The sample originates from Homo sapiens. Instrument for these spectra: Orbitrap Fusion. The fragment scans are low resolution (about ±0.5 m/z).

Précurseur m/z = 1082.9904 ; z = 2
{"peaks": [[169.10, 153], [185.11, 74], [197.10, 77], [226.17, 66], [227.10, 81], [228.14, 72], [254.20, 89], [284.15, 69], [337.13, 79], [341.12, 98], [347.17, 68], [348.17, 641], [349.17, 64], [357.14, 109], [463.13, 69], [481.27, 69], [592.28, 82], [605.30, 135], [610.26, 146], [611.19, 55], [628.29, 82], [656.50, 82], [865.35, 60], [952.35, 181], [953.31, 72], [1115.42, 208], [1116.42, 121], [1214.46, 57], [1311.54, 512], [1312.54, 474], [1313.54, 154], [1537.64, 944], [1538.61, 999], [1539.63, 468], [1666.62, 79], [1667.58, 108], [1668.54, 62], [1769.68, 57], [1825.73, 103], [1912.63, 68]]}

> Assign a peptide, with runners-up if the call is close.
1) GPVSGTEPEPVYSMEAADYR(+10) (0.99)

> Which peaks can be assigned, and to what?
185.11 (y1), 226.17 (a3), 254.20 (b3), 341.12 (b4), 348.17 (y2), 463.13 (y3), 481.27 (b6-H2O), 605.30 (y5), 610.26 (b7-H2O), 628.29 (b7), 656.50 (y11 2+), 865.35 (y7), 952.35 (y8), 953.31 (y8 isotope), 1115.42 (y9), 1116.42 (y9 isotope), 1214.46 (y10), 1311.54 (y11), 1312.54 (y11 isotope), 1537.64 (y13), 1538.61 (y13 isotope), 1666.62 (y14)

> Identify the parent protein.
Src substrate cortactin (CTTN, Q14247), residues 435 to 454.

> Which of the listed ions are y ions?
y1, y2, y3, y5, y7, y8, y9, y10, y11, y13 and y14.

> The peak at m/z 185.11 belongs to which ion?
It is y1 at m/z 185.11: the last residue (R), charge 1+.

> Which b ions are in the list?
b3, b4 and b7.